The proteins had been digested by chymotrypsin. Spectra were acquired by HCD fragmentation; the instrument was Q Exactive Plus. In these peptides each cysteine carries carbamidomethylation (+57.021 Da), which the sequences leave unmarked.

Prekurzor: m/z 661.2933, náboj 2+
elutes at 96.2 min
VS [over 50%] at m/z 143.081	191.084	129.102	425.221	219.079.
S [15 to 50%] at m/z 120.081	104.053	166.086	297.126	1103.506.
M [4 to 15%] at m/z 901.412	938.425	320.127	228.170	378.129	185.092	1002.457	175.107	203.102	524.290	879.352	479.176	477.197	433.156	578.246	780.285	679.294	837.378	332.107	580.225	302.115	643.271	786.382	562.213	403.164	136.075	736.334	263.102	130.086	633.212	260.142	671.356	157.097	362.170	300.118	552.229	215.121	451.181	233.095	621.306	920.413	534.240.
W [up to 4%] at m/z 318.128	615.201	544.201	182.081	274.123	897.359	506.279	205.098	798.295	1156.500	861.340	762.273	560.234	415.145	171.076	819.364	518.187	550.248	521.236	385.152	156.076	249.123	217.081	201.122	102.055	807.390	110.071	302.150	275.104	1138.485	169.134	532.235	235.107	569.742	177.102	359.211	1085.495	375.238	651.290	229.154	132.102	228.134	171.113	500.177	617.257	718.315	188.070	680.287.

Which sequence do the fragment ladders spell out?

For the precursor at m/z 661.2933 in charge state 2+, the neutral mass is 1320.572 Da.

y ions, from the C-terminus, starting at water plus a proton (19.018):
y1 166.086: +147.068 = F
y2 297.126: +131.040 = M
y3 425.221: +128.095 = K
y4 524.290: +99.069 = V
y5 671.356: +147.066 = F
y6 786.382: +115.026 = D
y7 901.412: +115.030 = D
y8 1002.457: +101.045 = T
y9 1103.506: +101.049 = T
Remainder from the last y ion to MH+: 218.07 = a gap that may be A + M(+15.99), or M + S (this step gives no order)

From a start of one proton (1.007), the b ions read from the N-terminal end:
b2 219.079: +218.072 = a gap that may be A + M(+15.99), or M + S (this step gives no order)
b3 320.127: +101.048 = T
b? 798.295: +478.168 = residues left unassigned
b? 897.359: +99.064 = V
b? 1156.500: +259.141 = a gap that may be K + M (this step gives no order)
Gap from the last b ion to MH+ - H2O: 147.07 = F

That gives {218.072}TTDDFVKMF; these steps do not settle the rest.

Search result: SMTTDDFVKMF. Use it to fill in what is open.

218.072: SM, 218.073 by calculation
The whole peptide comes to 1320.573 Da, against 1320.572 measured.

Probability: 99%
Peak labels:
* 191.084 = a2
* 425.221 = y3
* 219.079 = b2
* 120.081 = Imm-F
* 104.053 = Imm-M
* 166.086 = y1
* 297.126 = y2
* 1103.506 = y9
* 901.412 = y7
* 320.127 = b3
* 228.170 = int VK
* 378.129 = int DDF
* 185.092 = int TT-H2O
* 1002.457 = y8
* 175.107 = int TT-CO
* 203.102 = int TT
* 524.290 = y4
* 879.352 = b8-H2O
* 479.176 = int TDDF
* 477.197 = int DDFV
* 433.156 = int TTDD
* 780.285 = b7-H2O
* 332.107 = int TDD
* 302.115 = b3-H2O
* 786.382 = y6
* 403.164 = b4-H2O
* 263.102 = int DF
* 633.212 = b6-H2O
* 260.142 = int KM
* 671.356 = y5
* 362.170 = int DFV
* 300.118 = int TTD-H2O
* 233.095 = int MT
* 318.128 = int TTD
* 897.359 = b8
* 506.279 = y4-H2O
* 205.098 = int MT-CO
* 798.295 = b7
* 1156.500 = b10
* 518.187 = b5-H2O
* 217.081 = int TD
* 1138.485 = b10-H2O
* 235.107 = int DF-CO
* 569.742 = b10-H2O++
* 359.211 = int VKM
* 1085.495 = y9-H2O
* 375.238 = int FVK